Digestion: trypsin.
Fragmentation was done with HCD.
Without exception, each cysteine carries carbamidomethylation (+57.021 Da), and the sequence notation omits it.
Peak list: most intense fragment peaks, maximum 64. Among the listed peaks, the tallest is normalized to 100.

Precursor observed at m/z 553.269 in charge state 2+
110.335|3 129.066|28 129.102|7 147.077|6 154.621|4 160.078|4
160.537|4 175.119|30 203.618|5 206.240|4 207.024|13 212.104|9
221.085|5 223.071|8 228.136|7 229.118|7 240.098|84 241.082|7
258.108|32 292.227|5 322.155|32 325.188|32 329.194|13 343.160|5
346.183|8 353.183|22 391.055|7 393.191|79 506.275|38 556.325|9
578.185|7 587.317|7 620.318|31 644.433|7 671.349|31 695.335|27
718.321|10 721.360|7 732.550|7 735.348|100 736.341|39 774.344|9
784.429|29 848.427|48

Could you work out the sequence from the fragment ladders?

A precursor at m/z 553.269 with charge 2+ means a neutral mass of 1104.523 Da.

Starting from water plus a proton (19.018), the y series reads from the C-terminus:
y1 175.119: +156.101 = R
y2 322.155: +147.036 = M(+15.99)
y3 393.191: +71.036 = A
y4 506.275: +113.084 = L/I
y5 620.318: +114.043 = N
y6 735.348: +115.030 = D
y7 848.427: +113.079 = L/I
Last y -> MH+ (whole peptide): 257.10 = a gap that fits A + W, or E + Q (order open)

So far the sequence reads <gap 257.10>LDNLAM[+15.9949]R, with masses in place of the unread parts. Any L could be I.

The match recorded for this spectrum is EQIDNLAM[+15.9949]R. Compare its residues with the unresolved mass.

257.10 Da is EQ, whose residues add up to 257.101.
The peptide's calculated mass is 1104.523 Da.

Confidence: 99%
Fragment annotation: 735.348 [y6], 240.098 [b2-H2O], 393.191 [y3], 848.427 [y7], 506.275 [y4], 322.155 [y2], 258.108 [b2], 671.349 [y6-CH4SO], 620.318 [y5], 175.119 [y1], 784.429 [y7-CH4SO], 695.335 [b6-H2O], 353.183 [b3-H2O], 329.194 [y3-CH4SO], 718.321 [y6-NH3], 228.136 [int(NL)], 241.082 [b2-NH3], 229.118 [int(ID)], 343.160 [int(IDN)]